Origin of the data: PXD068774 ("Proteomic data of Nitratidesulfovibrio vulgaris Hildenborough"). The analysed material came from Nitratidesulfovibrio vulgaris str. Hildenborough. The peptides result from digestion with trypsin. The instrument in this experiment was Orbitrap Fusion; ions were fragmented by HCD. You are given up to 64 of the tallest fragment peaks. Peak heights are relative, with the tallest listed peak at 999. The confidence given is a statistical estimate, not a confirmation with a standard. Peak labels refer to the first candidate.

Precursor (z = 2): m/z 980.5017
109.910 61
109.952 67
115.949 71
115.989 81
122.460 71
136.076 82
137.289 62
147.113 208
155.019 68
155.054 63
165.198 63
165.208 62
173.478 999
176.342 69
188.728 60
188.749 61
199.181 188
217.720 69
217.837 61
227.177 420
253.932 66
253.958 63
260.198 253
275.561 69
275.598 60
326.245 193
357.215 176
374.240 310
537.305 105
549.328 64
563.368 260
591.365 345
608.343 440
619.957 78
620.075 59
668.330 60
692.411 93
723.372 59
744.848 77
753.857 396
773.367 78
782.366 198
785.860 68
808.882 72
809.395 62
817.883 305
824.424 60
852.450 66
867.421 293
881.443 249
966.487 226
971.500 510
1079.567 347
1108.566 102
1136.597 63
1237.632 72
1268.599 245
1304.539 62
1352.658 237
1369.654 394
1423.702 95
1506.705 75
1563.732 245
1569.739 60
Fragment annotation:
* 147.113 = y1 +K
* 260.198 = y2 +L
* 374.240 = y3 +N
* 537.305 = y4 +Y
* 608.343 = y5 +A
* 723.372 = y6 +D
* 824.424 = y7 +T
* 881.443 = y8 +G
* 1108.566 = y10 +NL
* 1268.599 = y11 +C[Carbamidomethyl]
* 1369.654 = y12 +T
* 1506.705 = y13 +H
* 753.857 = y13(2+)
* 1563.732 = y14 +G
* 782.366 = y14(2+)
* 817.883 = y15(2+) +A
* 867.421 = y16(2+) +V
* 227.177 = b2 +LL
* 326.245 = b3 +V
* 591.365 = b6 +AGH
* 692.411 = b7 +T
* 852.450 = b8 +C[Carbamidomethyl]
* 966.487 = b9 +N
* 1079.567 = b10 +L
* 1136.597 = b11 +G
* 1237.632 = b12 +T
* 1352.658 = b13 +D
* 1423.702 = b14 +A
* 357.215 = y3-NH3
* 744.848 = y13-H2O(2+)
* 773.367 = y14-H2O(2+)
* 808.882 = y15-H2O(2+)
* 668.330 = b13-NH3(2+)
* 1569.739 = b15-NH3
* 199.181 = a2
* 563.368 = a6
* 971.500 = parent-H2O(2+)
* 136.076 = imm Y
Interpretation: LLVAGHTC[Carbamidomethyl]NLGTDAYNLK
Match confidence: 99%
Calculated mass: 1958.9884 Da | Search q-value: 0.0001 | Organism: Nitratidesulfovibrio vulgaris | Measured neutral mass: 1958.989 Da | Stretches of unproven order: none